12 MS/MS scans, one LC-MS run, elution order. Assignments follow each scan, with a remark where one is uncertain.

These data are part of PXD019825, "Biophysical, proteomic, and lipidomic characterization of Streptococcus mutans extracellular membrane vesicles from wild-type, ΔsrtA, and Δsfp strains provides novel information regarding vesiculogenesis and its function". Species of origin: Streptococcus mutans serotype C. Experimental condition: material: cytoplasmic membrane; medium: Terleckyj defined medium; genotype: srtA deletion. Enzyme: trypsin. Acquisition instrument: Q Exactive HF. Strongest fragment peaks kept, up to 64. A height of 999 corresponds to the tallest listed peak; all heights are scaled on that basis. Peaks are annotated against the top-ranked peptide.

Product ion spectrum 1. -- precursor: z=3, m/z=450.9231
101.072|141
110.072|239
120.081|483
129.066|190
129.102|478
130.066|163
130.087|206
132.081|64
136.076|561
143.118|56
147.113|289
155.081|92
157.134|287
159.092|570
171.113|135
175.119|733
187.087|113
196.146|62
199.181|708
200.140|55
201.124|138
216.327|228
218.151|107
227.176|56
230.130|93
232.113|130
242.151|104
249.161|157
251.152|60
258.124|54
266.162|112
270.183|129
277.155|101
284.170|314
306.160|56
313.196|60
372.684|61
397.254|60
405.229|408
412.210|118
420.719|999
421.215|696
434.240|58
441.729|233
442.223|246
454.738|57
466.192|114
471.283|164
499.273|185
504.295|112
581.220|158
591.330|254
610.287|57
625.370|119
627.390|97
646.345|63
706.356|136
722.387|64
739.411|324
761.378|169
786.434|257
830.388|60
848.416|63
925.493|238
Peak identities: 110.072 [immonium H]; 129.102 [y(1)-H2O]; 130.087 [y(1)-NH3]; 147.113 [y(1)]; 159.092 [immonium W]; 199.181 [a(2)]; 227.176 [b(2)]; 242.151 [internal IGA]; 266.162 [y(2)-H2O]; 284.170 [y(2)]; 397.254 [y(3)]; 454.738 [y(7)-NH3^2]; 625.370 [y(5)]; 722.387 [y(6)-NH3]; 739.411 [y(6)]; 925.493 [y(7)]
Rank 1: IIGAAWNN[+0.9840]LLHK - 95%
Modifications: deamidation on N8; Molecular formula: C63H99N17O16; Observed mass: 1349.747 Da

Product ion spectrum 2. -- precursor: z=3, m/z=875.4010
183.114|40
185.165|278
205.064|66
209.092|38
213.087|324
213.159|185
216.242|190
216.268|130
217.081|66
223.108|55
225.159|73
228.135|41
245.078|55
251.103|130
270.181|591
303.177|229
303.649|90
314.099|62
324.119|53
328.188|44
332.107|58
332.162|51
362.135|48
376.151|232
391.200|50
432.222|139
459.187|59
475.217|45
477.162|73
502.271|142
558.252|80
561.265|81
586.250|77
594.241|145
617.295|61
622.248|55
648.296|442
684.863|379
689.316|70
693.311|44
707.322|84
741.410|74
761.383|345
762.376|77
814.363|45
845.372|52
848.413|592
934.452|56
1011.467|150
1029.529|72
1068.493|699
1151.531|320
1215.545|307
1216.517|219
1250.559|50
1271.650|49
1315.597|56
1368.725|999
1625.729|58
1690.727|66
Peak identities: 185.165 [a(2)]; 213.159 [b(2)]; 303.177 [y(2)]; 314.099 [internal DES-H2O]; 328.188 [b(3)]; 332.107 [internal DES]; 376.151 [internal PDY]; 391.200 [internal YVQ]; 432.222 [y(3)]; 475.217 [internal PDYV]; 561.265 [y(4)]; 648.296 [y(5)]; 689.316 [b(6)-H2O]; 707.322 [b(6)]; 761.383 [y(6)]; 845.372 [y(14)^2]; 848.413 [y(7)]; 934.452 [b(8)]; 1011.467 [y(8)]; 1068.493 [y(9)]; 1151.531 [y(10)-CH4SO]; 1215.545 [y(10)]
Rank 1: VIDESYVQPDYVM[+15.9949]GYSLSEEQR selected as M+1 - 99%
Modifications: oxidation on M13; Molecular formula: C114H171N27O42S; Observed mass: 2623.181 Da (M+1 peak)

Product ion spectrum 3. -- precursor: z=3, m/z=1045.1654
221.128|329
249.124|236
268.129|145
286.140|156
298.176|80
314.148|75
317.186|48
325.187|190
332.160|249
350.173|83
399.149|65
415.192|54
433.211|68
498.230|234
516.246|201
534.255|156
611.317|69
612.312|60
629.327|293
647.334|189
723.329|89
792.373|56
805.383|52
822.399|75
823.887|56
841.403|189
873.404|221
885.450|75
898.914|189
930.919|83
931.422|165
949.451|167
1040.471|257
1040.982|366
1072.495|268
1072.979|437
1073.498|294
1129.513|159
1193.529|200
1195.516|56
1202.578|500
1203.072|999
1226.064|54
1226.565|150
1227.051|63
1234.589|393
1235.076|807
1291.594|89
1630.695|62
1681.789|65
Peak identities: 221.128 [a(2)]; 249.124 [b(2)]; 325.187 [internal LPN]; 332.160 [b(3)-H2O]; 350.173 [b(3)]; 433.211 [b(4)-H2O]; 534.255 [b(5)-H2O]; 647.334 [b(6)-H2O]; 823.887 [y(14)^2]; 873.404 [y(15)^2]; 930.919 [y(16)^2]; 931.422 [y(16)^2 M+1]; 949.451 [y(7)]; 1072.495 [y(19)^2]; 1193.529 [y(9)]; 1202.578 [y(22)-CH4SO^2]; 1203.072 [y(22)-CH4SO^2 M+1]; 1226.064 [y(22)-NH3^2]; 1226.565 [y(22)-NH3^2 M+1]; 1234.589 [y(22)^2]
Rank 1: TFTTTLPNIPADDVPLGADEDENVEM[+15.9949]RR selected as M+1 - 65%; alternatively TFTTTLPN[+0.9840]IPADDVPLGADEDENVEM[+15.9949]RR - 15%; alternatively TFTTTLPNIPADDVPLGADEDEN[+0.9840]VEM[+15.9949]RR - 10%
A deamidated peptide is hard to tell from a heavier isotope of the unmodified one.
Observed mass: 3132.474 Da (M+1 peak)

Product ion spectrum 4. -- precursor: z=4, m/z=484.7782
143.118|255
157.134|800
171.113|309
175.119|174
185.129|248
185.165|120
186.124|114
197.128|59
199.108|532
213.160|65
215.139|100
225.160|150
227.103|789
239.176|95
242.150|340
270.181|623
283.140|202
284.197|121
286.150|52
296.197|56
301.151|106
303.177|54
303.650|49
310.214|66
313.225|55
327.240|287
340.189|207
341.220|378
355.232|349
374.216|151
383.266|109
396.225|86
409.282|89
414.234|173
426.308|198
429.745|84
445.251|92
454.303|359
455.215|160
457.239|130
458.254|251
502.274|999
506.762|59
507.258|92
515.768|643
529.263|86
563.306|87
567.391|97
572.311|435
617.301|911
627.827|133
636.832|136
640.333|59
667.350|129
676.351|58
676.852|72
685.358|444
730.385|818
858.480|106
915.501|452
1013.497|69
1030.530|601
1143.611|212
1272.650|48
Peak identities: 143.118 [internal IG-CO]; 157.134 [a(2)]; 171.113 [internal IG]; 175.119 [y(1)]; 185.129 [b(2)]; 185.165 [internal LV-CO]; 186.124 [internal GK]; 199.108 [internal PE-CO]; 213.160 [internal LV]; 227.103 [internal PE]; 242.150 [b(3)]; 270.181 [internal GLV]; 284.197 [internal IGL]; 286.150 [y(2)-NH3]; 301.151 [internal N[+0.9840]GK]; 303.177 [y(2)]; 310.214 [internal VIP]; 327.240 [a(4)]; 340.189 [internal IPE]; 355.232 [b(4)]; 374.216 [y(3)]; 383.266 [internal IGLV]; 414.234 [internal LN[+0.9840]GK]; 426.308 [a(5)]; 429.745 [y(8)^2]; 445.251 [y(4)]; 454.303 [b(5)]; 455.215 [internal PELN[+0.9840]]; 457.239 [y(13)^3]; 458.254 [y(9)^2]; 502.274 [y(5)]; 506.762 [y(10)-H2O^2]; 507.258 [y(10)-NH3^2]; 515.768 [y(10)^2]; 563.306 [y(11)-H2O^2]; 567.391 [b(6)]; 572.311 [y(11)^2]; 617.301 [y(6)]; 627.827 [y(12)-H2O^2]; 636.832 [y(12)^2]; 640.333 [internal PELN[+0.9840]GK]; 676.351 [y(13)-H2O^2]; 676.852 [y(13)-H2O^2 M+1]; 685.358 [y(13)^2]; 730.385 [y(7)]; 858.480 [y(8)]; 915.501 [y(9)]; 1013.497 [y(10)-NH3]; 1030.530 [y(10)]; 1143.611 [y(11)]; 1272.650 [y(12)]
Rank 1: AIGLVIPELN[+0.9840]GKLDGAAQR - 99%
Modifications: deamidation on N10; Molecular formula: C85H146N24O27; Observed mass: 1935.084 Da

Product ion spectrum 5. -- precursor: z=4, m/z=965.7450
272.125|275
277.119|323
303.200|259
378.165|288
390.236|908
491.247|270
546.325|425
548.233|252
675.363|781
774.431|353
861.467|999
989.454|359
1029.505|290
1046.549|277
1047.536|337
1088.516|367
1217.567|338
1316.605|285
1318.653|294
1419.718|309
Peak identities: 272.125 [b(3)-H2O]; 277.119 [internal FE]; 303.200 [y(3)]; 378.165 [internal TFE]; 390.236 [y(4)]; 491.247 [internal TFEI]; 546.325 [y(6)]; 548.233 [b(5)-H2O]; 675.363 [y(7)]; 774.431 [y(8)]; 861.467 [y(9)]; 1029.505 [y(11)-NH3]; 1046.549 [y(11)]
Rank 1: TSTFEITQLTSSLDVKKGDSVTTSGLDGQSVEGVSVGK selected as M+2 - 60%
Observed mass: 3858.951 Da (M+2 peak)

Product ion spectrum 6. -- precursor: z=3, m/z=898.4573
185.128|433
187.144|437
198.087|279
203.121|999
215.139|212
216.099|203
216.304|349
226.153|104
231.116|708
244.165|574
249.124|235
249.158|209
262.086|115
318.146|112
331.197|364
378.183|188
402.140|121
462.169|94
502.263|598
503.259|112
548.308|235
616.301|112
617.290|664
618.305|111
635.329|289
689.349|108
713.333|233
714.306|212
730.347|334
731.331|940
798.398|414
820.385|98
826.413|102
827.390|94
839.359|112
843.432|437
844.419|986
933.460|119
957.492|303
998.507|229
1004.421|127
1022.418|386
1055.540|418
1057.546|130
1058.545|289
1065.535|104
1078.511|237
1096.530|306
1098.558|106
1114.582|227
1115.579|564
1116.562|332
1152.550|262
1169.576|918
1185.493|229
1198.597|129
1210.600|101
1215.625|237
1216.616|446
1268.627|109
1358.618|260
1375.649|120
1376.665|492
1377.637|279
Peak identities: 185.128 [b(2)]; 548.308 [y(5)]; 618.305 [y(6)-NH3]; 635.329 [y(6)]; 798.398 [y(7)]; 933.460 [b(9)]; 998.507 [y(9)]; 1055.540 [y(10)]; 1078.511 [b(10)-H2O]; 1096.530 [b(10)]; 1152.550 [y(11)-NH3]; 1169.576 [y(11)]; 1268.627 [y(12)]
Rank 1: IAVGTFENTYINTVNGVTYSSNTVK selected as M+1 - 85%
Modifications: none; Molecular formula: C119H186N30O41; Observed mass: 2692.350 Da (M+1 peak)

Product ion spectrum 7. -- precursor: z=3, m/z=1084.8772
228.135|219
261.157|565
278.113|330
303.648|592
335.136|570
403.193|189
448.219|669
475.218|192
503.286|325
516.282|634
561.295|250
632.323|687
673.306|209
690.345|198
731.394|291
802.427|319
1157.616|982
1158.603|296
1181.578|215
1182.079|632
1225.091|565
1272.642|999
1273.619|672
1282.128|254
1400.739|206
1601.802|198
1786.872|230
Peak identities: 228.135 [internal NL]; 261.157 [y(2)]; 278.113 [internal YN]; 335.136 [internal GYN]; 448.219 [b(4)]; 503.286 [y(4)]; 632.323 [y(5)]; 690.345 [b(6)]; 731.394 [y(6)]; 802.427 [y(7)]; 1157.616 [y(11)]; 1181.578 [y(23)^2]; 1182.079 [y(23)^2 M+1]; 1225.091 [y(24)^2]; 1272.642 [y(12)]; 1400.739 [y(13)]
Rank 1: IGYNLELSGDVAAYGQAEKN[+0.9840]GANLAVEEINK selected as M+1 - 80%; alternatively IGYNLELSGDVAAYGQAEKNGAN[+0.9840]LAVEEINK selected as M+1 - 5%
Observed mass: 3251.610 Da (M+1 peak)

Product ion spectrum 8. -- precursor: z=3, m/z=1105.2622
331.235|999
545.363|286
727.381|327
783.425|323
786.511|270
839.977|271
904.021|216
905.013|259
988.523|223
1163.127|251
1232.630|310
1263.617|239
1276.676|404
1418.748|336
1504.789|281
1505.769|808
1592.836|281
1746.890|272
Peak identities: 331.235 [y(3)]; 545.363 [y(5)]; 783.425 [b(13)^2]; 786.511 [y(7)]; 839.977 [b(14)^2]; 1232.630 [y(11)]; 1504.789 [y(14)]
Rank 1: KNQEFINIVTHQLLQSGKSDEDIQTILAK selected as M+3 - 55%; alternatively KNQEFINIVTHQLLQ[+0.9840]SGKSDEDIQTILAK selected as M+2 - 20%; alternatively KNQEFIN[+0.9840]IVTHQLLQSGKSDEDIQTILAK selected as M+2 - 10%
A deamidated peptide is hard to tell from a heavier isotope of the unmodified one.
Observed mass: 3312.765 Da (M+3 peak)

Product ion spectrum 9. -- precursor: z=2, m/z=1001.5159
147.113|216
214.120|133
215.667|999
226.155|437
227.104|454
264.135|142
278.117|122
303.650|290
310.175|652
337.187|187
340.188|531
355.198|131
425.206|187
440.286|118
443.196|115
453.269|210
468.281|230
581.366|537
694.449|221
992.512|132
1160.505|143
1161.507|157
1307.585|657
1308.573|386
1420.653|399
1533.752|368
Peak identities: 147.113 [y(1)]; 226.155 [b(2)]; 227.104 [internal PE]; 310.175 [y(2)]; 337.187 [b(3)-H2O]; 340.188 [internal PEI]; 355.198 [b(3)]; 425.206 [y(3)]; 440.286 [a(4)]; 453.269 [internal PEIL]; 468.281 [b(4)]; 581.366 [b(5)]; 694.449 [b(6)]; 992.512 [precursor-NH3^2]; 1160.505 [y(10)]; 1161.507 [y(10) M+1]; 1307.585 [y(11)]; 1420.653 [y(12)]; 1533.752 [y(13)]
Rank 1: KPEILIFDDSFSALDYK selected as M+1 - 98%
Modifications: none; Molecular formula: C94H141N19O29; Observed mass: 2001.017 Da (M+1 peak)

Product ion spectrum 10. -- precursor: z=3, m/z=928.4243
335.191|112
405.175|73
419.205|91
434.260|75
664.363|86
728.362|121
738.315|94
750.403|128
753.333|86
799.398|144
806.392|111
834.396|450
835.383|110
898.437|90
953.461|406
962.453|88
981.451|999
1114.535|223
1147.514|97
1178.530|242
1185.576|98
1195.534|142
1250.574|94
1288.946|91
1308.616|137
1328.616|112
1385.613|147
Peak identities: 335.191 [y(3)]; 405.175 [internal PSYG]; 419.205 [b(3)]; 434.260 [y(4)]; 664.363 [y(6)-CH4SO]; 728.362 [y(6)]; 799.398 [y(7)]; 806.392 [a(6)]; 834.396 [b(6)]; 953.461 [a(7)]; 962.453 [y(8)]; 981.451 [b(7)]; 1114.535 [y(10)-CH4SO]; 1147.514 [b(9)-H2O]; 1178.530 [y(10)]; 1185.576 [y(11)-CH4SO]; 1328.616 [b(10)]; 1385.613 [b(11)]
Rank 1: RFDQTWFPSYGFADTYAFM[+15.9949]VTSK selected as M+2 - 99%
Modifications: oxidation on M19; Molecular formula: C131H177N29O37S; Observed mass: 2782.251 Da (M+2 peak)

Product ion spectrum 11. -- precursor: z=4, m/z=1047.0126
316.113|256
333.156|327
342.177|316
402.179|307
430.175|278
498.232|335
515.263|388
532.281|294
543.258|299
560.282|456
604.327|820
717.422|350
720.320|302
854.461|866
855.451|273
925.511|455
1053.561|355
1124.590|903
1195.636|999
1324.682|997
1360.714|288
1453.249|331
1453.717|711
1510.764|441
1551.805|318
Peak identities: 316.113 [internal AED]; 333.156 [b(3)]; 342.177 [internal NNL]; 430.175 [b(4)-NH3]; 543.258 [b(5)-NH3]; 560.282 [b(5)]; 604.327 [y(5)]; 717.422 [y(6)]; 854.461 [y(7)]; 925.511 [y(8)]; 1053.561 [y(9)]; 1124.590 [y(10)]; 1195.636 [y(11)]; 1324.682 [y(12)]; 1453.249 [y(27)^2]; 1551.805 [y(14)]
Rank 1: FANNLAEDYQLSLDDAKQEAGPIENLEAAQAHLSQLEK selected as M+1 - 35%; alternatively FANNLAEDYQLSLDDAKQ[+0.9840]EAGPIENLEAAQAHLSQLEK - 30%; alternatively FANNLAEDYQLSLDDAKQEAGPIEN[+0.9840]LEAAQAHLSQLEK - 15%; alternatively FANNLAEDYQ[+0.9840]LSLDDAKQEAGPIENLEAAQAHLSQLEK - 5%
A deamidated peptide is hard to tell from a heavier isotope of the unmodified one.
Observed mass: 4184.021 Da (M+1 peak)

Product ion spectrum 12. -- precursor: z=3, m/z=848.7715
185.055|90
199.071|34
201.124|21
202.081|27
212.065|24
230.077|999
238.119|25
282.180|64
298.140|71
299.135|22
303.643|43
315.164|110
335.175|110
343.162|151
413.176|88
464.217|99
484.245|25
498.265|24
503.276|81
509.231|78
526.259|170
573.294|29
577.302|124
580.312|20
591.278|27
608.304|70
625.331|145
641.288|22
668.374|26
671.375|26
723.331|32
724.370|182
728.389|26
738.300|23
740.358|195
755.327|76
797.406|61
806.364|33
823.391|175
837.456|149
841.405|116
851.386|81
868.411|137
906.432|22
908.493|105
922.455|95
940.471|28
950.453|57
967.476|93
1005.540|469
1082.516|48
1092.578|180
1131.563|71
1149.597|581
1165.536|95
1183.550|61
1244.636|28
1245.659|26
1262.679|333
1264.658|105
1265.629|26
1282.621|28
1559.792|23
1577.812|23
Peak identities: 201.124 [internal TV]; 202.081 [a(2)]; 212.065 [b(2)-H2O]; 230.077 [b(2)]; 282.180 [internal PAL]; 299.135 [internal PSN]; 315.164 [a(3)]; 335.175 [y(3)]; 343.162 [b(3)]; 413.176 [internal PSNN]; 464.217 [y(4)]; 503.276 [y(9)^2]; 509.231 [b(5)-H2O]; 526.259 [internal PSNNL]; 577.302 [y(5)]; 625.331 [internal PSNNLV]; 641.288 [b(6)]; 671.375 [internal PALFLE]; 724.370 [y(6)]; 738.300 [b(7)-NH3]; 755.327 [b(7)]; 837.456 [y(7)]; 851.386 [b(8)-NH3]; 868.411 [b(8)]; 908.493 [y(8)]; 950.453 [b(9)-NH3]; 967.476 [b(9)]; 1005.540 [y(9)]; 1082.516 [b(10)]; 1092.578 [y(10)]; 1149.597 [y(11)]; 1165.536 [b(11)-H2O]; 1183.550 [b(11)]; 1245.659 [y(12)-NH3]; 1262.679 [y(12)]; 1282.621 [b(12)]; 1559.792 [y(15)-H2O]; 1577.812 [y(15)]
Rank 1: N[+0.9840]NIPSNNLVDTVIGSPALFLEGMK - 55%; alternatively NN[+0.9840]IPSNNLVDTVIGSPALFLEGMK - 45%
Localization is not certain.
Observed mass: 2543.293 Da